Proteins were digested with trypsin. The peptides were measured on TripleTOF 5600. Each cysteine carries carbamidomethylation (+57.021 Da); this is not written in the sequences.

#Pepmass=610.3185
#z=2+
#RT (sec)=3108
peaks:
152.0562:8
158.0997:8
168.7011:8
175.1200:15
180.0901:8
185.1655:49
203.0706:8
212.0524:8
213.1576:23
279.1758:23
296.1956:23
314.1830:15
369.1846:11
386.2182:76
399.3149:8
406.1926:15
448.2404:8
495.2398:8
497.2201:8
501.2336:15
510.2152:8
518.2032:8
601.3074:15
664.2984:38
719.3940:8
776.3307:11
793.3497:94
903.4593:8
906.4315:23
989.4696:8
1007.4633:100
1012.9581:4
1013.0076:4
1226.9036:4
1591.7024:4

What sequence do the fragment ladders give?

A precursor at m/z 610.3185 with charge 2+ means a neutral mass of 1218.622 Da.

In the y series, reading runs from the C-terminus and begins at water plus a proton (19.018):
y1 175.1200: +156.1022 = R
y3 386.2182: +211.0982 = a mass that would fit N + P
y4 501.2336: +115.0154 = D
y5 664.2984: +163.0648 = Y
y6 793.3497: +129.0513 = E
y7 906.4315: +113.0818 = L/I
y8 1007.4633: +101.0318 = T
Mass difference, last y ion to MH+: 212.17 = a mass that would fit L/I + V

b series from the N-terminal end, starting value H+ (1.007):
b2 213.1576: +212.1503 = a mass that would fit L/I + V
b ion 719.3940: +506.2364 = an unassigned stretch

Combined: [212.1503 Da]TLEYD[211.0982 Da]R. These steps give only the mass of each gap. Any L could be I.

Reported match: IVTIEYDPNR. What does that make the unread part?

212.1503 Da is IV, whose residues add up to 212.152.
211.0982 Da is PN, whose residues add up to 211.096.
Whole peptide: calculated 1218.624 Da, measured 1218.622.

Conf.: 99%
Assignments:
- y8, 1007.4633
- y6, 793.3497
- y3, 386.2182
- a2, 185.1655
- y5, 664.2984
- b2, 213.1576
- b3-18, 296.1956
- y7, 906.4315
- y1, 175.1200
- internal-IEY, 406.1926
- y4, 501.2336
- precursor-18^2+, 601.3074
- y3-17, 369.1846
- y6-17, 776.3307
- y8-18^2+, 495.2398
- b6, 719.3940
- y8-18, 989.4696